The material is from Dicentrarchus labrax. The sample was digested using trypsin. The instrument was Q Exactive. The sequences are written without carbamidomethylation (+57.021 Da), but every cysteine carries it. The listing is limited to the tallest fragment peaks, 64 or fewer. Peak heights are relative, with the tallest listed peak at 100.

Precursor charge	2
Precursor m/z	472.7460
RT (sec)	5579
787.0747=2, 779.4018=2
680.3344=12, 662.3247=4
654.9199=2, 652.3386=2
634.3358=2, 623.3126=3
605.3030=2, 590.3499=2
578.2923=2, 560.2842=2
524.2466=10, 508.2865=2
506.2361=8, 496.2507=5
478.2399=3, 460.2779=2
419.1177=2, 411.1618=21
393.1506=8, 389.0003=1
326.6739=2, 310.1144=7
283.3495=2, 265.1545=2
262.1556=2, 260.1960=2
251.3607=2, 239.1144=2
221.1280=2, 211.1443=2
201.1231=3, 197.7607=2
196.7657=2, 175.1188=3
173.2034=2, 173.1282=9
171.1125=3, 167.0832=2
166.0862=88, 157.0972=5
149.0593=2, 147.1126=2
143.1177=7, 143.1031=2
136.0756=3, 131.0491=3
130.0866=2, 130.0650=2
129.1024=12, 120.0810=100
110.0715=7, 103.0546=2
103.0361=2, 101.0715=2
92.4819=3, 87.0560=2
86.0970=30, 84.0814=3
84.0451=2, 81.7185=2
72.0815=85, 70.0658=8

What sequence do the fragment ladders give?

Precursor neutral mass is 943.477 Da (m/z 472.7460, charge state 2+).

b ions in order from the N-terminus, measured from a proton (1.007):
b 310.1144: +309.1071 = a gap, not read here
b 411.1618: +101.0474 = T
b 524.2466: +113.0848 = L/I
b 623.3126: +99.0660 = V
b 680.3344: +57.0218 = G
b 779.4018: +99.0674 = V
Delta (MH+ - H2O - last b): 147.07 = F

The steps fix [309.1071 Da]TLVGVF, where a mass stands for residues that they leave open. Any L could be I.

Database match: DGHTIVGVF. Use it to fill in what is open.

Gap 309.1071 -> DGH (309.107)
Total: 943.476 Da calculated, 943.477 Da from the precursor.

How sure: confident
Explained peaks: imm V (72.0815), imm L/I (86.0970), imm H (110.0715), imm F (120.0810), int. VG-28 (129.1024), int. VG (157.0972), y1 (166.0862), int. HT (239.1144), y2 (265.1545), b3 (310.1144), b4-18 (393.1506), b4 (411.1618), a5 (496.2507), b5-18 (506.2361), b5 (524.2466), b6-18 (605.3030), b6 (623.3126), a7 (652.3386), b7-18 (662.3247), b7 (680.3344), b8 (779.4018)